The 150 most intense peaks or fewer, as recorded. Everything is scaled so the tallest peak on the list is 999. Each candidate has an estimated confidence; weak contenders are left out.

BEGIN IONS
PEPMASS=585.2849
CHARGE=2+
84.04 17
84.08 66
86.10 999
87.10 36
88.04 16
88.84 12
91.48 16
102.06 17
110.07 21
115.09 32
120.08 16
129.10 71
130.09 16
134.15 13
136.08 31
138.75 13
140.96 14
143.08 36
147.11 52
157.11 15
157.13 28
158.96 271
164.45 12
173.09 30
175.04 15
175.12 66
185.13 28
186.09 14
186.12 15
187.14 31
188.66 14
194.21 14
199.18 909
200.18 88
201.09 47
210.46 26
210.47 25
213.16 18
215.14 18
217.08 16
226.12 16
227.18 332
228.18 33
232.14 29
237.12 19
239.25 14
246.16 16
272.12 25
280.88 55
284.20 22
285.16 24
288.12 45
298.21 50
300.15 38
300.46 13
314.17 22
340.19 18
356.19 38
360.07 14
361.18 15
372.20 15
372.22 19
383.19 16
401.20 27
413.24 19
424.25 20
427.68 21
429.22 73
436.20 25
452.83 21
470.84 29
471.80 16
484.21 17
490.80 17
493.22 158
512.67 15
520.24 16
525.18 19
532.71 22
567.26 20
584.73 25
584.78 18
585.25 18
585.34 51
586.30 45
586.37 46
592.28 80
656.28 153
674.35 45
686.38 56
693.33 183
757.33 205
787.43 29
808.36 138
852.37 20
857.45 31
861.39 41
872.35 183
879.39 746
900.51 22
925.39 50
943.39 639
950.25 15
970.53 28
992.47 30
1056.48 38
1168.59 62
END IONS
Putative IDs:
1. IIADTYGGM(ox)GR [near certain]
Mods: oxidation on M9; Calculated monoisotopic mass: 1168.5547 Da; Mass error: +0.5 ppm; Share of listed intensity explained: 73%; Cleavages seen: 9 of 10; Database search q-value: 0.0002; Precursor neutral mass: 1168.555 Da; Residues whose order the peaks leave open: G8-M9
Peak assignments:
| m/z | ion |
|---|---|
| 175.12 | y1 |
| 232.14 | y2 |
| 436.20 | y4 |
| 493.22 | y5 |
| 656.28 | y6 |
| 757.33 | y7 |
| 872.35 | y8 |
| 943.39 | y9 |
| 1056.48 | y10 |
| 227.18 | b2 |
| 298.21 | b3 |
| 413.24 | b4 |
| 157.11 | y1-H2O |
| 372.20 | y4-CH4SO |
| 429.22 | y5-CH4SO |
| 592.28 | y6-CH4SO |
| 693.33 | y7-CH4SO |
| 808.36 | y8-CH4SO |
| 427.68 | y8-H2O++ |
| 879.39 | y9-CH4SO |
| 925.39 | y9-H2O |
| 992.47 | y10-CH4SO |
| 199.18 | a2 |
| 157.13 | int IA-CO |
| 185.13 | int IA |
| 217.08 | int DT |
| 288.12 | int ADT |
| 300.15 | int IAD |
| 401.20 | int IADT |
| 86.10 | imm. L/I |
| 88.04 | imm. D |
| 136.08 | imm. Y |
| 87.10 | imm. L/I M+1 |
| 200.18 | a2 M+1 |
| 228.18 | b2 M+1 |

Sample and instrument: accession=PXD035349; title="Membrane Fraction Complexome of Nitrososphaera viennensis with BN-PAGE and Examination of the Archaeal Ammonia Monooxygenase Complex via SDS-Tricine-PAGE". Material from Nitrososphaera viennensis EN76 was analysed. Conditions of this sample: strain: EN76; material: membrane fraction; medium: freshwater medium with ammonium chloride and pyruvate; setting: continuous bioreactor culture; extract: n-dodecyl-beta-D-maltoside solubilised membrane proteins, gel bands. The digestion used trypsin. Instrument | Q Exactive HF. Processing: isotope clusters collapsed and converted to charge 1; other peaks left as measured.